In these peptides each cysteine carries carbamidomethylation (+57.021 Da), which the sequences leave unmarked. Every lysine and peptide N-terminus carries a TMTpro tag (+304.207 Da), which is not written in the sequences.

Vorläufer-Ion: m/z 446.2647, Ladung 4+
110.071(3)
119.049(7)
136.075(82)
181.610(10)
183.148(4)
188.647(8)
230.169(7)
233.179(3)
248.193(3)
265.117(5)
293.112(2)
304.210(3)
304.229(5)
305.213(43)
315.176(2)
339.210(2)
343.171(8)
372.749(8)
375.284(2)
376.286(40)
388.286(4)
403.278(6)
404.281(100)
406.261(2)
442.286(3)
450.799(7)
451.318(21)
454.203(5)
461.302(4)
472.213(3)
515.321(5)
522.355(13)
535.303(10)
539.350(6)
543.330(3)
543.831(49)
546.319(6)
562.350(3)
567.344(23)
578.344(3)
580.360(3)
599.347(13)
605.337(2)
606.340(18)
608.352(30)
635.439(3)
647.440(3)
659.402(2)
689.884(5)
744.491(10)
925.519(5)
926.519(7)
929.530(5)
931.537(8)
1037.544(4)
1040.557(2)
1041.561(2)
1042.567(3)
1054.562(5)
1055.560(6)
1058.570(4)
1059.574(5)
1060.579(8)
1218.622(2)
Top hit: VYEGERPLT[Dehydrated]K (85%)
Modified residues: dehydration on T9 | Calculated mass: 1781.0333 Da | Precursor mass error: -2.0 ppm | Intensity explained: 69% | Bonds covered: 8 of 9 | Source protein: Endoplasmic reticulum chaperone BiP (HSPA5, P11021) | Protein positions: 465-474 | Protein's organism: Homo sapiens | Neutral mass: 1781.030 Da
Fragment ions: 404.28 = b(1), 136.08 = immonium Y, 543.83 = y(7)++, 305.21 = tag ion, 376.29 = a(1), 608.35 = y(8)++, 567.34 = b(2), 451.32 = y(1), 599.35 = y(8)-H2O++, 744.49 = y(4), 372.75 = y(4)++, 343.17 = internal GER, 450.80 = y(5)++, 539.35 = a(2), 689.88 = y(9)++, 265.12 = internal YE-CO, 515.32 = y(6)++, 647.44 = y(3), 472.21 = internal EGER, 442.29 = y(5)-NH3++, 293.11 = internal YE

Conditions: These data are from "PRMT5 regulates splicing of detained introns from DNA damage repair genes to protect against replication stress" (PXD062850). Material from Homo sapiens was analysed. The study asks why Merkel cell carcinoma cells are sensitive to PRMT5 inhibition. Cells were treated with a PRMT5 inhibitor for 4, 8 or 12 days and profiled by multiplexed TMT proteomics, alongside CRISPR screening and transcriptome analysis of detained intron splicing. Sample conditions: material: Merkel cell carcinoma cells. Peptides were produced with trypsin as the protease. MS instrument: Orbitrap Eclipse | fragmentation: HCD.